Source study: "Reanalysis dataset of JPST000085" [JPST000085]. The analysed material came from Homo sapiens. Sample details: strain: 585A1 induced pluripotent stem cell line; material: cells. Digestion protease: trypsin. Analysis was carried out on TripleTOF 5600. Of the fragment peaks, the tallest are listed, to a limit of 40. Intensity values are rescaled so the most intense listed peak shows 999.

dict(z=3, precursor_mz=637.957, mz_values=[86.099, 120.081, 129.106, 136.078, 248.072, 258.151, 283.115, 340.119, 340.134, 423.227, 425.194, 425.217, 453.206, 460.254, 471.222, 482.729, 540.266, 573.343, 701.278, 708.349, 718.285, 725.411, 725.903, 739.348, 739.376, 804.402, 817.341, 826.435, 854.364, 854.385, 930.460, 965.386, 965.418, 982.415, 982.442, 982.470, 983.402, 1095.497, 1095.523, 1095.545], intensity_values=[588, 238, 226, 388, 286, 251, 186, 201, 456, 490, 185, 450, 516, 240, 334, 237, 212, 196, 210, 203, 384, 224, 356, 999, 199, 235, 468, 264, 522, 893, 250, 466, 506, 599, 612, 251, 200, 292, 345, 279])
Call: EGGGGISC(+57.02)VLQDGC(+57.02)VFEK
P(correct): 90%
Competing matches: none
Calculated monoisotopic mass: 1910.8502 Da | Bond coverage: 7 of 17 | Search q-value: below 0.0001 | Observed mass: 1910.849 Da | Residues the ladder does not order: E1-I6, S7-C8, G13-V15, F16-K18
Ion assignments: immonium L/I (86.10), immonium F (120.08), internal-SC(+57.02) (248.07), y2-H2O (258.15), b5-H2O (340.12), y3 (423.23), b6-H2O (453.21), b6 (471.22), b8 (718.29), y6 (739.35), b9 (817.34), y7 (854.36), y16-H2O++ (854.39), y8-NH3 (965.42), y8 (982.44), y9 (1095.52)